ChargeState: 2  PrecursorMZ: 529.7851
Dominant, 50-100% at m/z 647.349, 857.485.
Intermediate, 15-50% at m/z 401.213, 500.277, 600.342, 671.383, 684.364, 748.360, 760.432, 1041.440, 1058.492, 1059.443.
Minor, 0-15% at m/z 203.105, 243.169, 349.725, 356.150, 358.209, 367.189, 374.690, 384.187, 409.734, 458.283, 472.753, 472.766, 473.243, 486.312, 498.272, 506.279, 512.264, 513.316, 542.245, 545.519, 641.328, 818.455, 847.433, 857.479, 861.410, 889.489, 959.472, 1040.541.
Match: NSPIFVPER
Probability: 0.99
Modified residues: none
Formula: C48H75N13O14
Theoretical neutral mass: 1057.5556 Da
Error: +0.0 ppm
Matched intensity: 46%
Bonds covered: 6 of 8
Protein: Bifunctional chorismate mutase/prephenate dehydratase (Amuc_0009, B2UL67)
Observed mass: 1057.556 Da
Fragment matches: 647.349 [y5] | 857.485 [y7] | 760.432 [y6] | 401.213 [y3] | 500.277 [y4] | 384.187 [y3-NH3] | 472.766 [y8++] | 641.328 [b6-NH3] | 358.209 [int(PIF)]

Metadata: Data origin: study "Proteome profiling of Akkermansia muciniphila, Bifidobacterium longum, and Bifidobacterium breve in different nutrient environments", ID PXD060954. The sample material stems from Akkermansia muciniphila ATCC BAA-835. Recorded for this sample: strain: ATCC BAA-835; treatment: monoculture; medium: BHI base medium; material: cell pellet; time: 24 h. Protease for the digest: trypsin. Instrument of acquisition: timsTOF Pro.